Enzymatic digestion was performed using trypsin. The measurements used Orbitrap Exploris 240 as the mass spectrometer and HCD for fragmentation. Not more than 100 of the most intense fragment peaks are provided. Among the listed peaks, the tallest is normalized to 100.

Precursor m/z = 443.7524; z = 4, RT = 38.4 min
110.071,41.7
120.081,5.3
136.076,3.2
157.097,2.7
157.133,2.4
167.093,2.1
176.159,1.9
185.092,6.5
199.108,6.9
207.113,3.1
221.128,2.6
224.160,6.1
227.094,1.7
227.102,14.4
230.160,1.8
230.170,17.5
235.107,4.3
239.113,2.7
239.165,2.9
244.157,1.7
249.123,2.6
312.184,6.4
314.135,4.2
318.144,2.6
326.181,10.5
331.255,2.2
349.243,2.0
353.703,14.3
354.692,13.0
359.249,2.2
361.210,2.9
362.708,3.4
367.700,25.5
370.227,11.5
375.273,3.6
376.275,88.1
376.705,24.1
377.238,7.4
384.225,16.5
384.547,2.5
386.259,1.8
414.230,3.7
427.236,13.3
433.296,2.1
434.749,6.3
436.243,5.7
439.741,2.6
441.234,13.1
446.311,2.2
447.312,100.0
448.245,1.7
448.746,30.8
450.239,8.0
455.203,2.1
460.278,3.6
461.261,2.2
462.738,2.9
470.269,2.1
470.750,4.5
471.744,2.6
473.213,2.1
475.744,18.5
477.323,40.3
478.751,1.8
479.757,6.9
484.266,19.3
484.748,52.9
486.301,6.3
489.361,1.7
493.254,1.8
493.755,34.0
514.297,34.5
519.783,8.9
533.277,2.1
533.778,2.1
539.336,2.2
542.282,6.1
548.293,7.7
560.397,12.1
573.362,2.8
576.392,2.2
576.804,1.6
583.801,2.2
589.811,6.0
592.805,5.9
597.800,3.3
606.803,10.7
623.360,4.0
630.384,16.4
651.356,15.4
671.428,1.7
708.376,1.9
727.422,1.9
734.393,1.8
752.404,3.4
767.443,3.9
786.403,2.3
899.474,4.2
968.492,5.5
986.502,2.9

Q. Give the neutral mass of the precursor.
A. 1770.980 Da, obtained as 4 × (m/z − 1.00728).

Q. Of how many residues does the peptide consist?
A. It has 11 residues.

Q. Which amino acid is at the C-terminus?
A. Lysine, K.

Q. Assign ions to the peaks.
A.
  447.312 y2
  376.275 y1
  484.748 b6-H2O 2+
  110.071 immonium H
  514.297 b2
  493.755 b6 2+
  367.700 b4-H2O 2+
  376.705 b4 2+
  230.170 whole tag
  651.356 b3
  227.102 internal-PE
  441.234 b5-H2O 2+
  560.397 y3
  606.803 b8 2+
  326.181 b3 2+
  450.239 b5 2+
  377.238 b1
  199.108 internal-PE-CO
  185.092 internal-SP
  486.301 a2
  542.282 b7 2+
  224.160 y2 2+
  968.492 b6-H2O
  120.081 immonium F
  235.107 internal-FS
  314.135 internal-SPE
  899.474 b5
  623.360 a3
  752.404 b4
  597.800 b8-H2O 2+
  207.113 internal-FS-CO
  986.502 b6
  157.097 internal-SP-CO
  239.113 internal-HT
  221.128 internal-TF-CO
  249.123 internal-TF
  359.249 y1-NH3
  533.778 b7-H2O 2+ isotope
  533.277 b7-H2O 2+
  473.213 internal-HTFS
  349.243 a1
  734.393 b4-H2O
  671.428 y4-H2O

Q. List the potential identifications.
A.
1) [+229.1629]-FHHTFSPEIAK[+229.1629] | near certain

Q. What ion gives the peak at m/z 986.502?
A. That's b6 at m/z 986.502, in other words the first 6 residues (FHHTFS), charge 1+.

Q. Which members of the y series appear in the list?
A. y1, y2 and y3.